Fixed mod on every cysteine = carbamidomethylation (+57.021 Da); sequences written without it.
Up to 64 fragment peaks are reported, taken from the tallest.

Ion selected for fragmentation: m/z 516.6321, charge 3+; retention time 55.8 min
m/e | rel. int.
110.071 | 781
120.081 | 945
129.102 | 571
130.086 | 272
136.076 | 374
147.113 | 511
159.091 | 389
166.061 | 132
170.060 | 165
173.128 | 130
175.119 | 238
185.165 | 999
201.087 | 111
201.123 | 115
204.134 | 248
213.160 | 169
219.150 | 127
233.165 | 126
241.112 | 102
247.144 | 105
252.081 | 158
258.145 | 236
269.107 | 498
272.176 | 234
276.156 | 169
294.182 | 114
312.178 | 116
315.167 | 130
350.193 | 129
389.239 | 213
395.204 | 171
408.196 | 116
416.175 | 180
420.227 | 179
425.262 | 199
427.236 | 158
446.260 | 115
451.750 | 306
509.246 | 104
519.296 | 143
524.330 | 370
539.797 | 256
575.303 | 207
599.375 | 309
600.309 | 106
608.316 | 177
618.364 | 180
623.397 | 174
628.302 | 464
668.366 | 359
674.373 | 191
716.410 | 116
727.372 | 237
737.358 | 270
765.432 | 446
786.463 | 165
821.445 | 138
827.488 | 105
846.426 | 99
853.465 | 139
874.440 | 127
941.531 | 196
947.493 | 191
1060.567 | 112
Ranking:
- VISGLHNVEPILEK (confidence 0.99)
PTMs: none
Molecular formula: C70H118N18O21
Calculated monoisotopic mass: 1546.8719 Da
Precursor mass error: +1.7 ppm
Share of listed intensity explained: 35%
Backbone bonds with an ion: 8 of 13
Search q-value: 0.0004
Measured neutral mass: 1546.874 Da
Peptide ends: one end was not made by the enzyme
Stretches of unproven order: V1-I2, S3-L5, V8-E9, P10-I11
Annotated peaks: y1 at 147.113, y2 at 276.156, y3 at 389.239, y5 at 599.375, y7 at 827.488, y8 at 941.531, y9++ at 539.797, y12++ at 668.366, b2 at 213.160, y1-H2O at 129.102, y1-NH3 at 130.086, y2-H2O at 258.145, a2 at 185.165, int. SGLH at 395.204, imm(H) at 110.071

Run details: The proteins underwent trypsin digestion. For these measurements the instrument was Orbitrap Exploris 480 and fragmentation was done by HCD.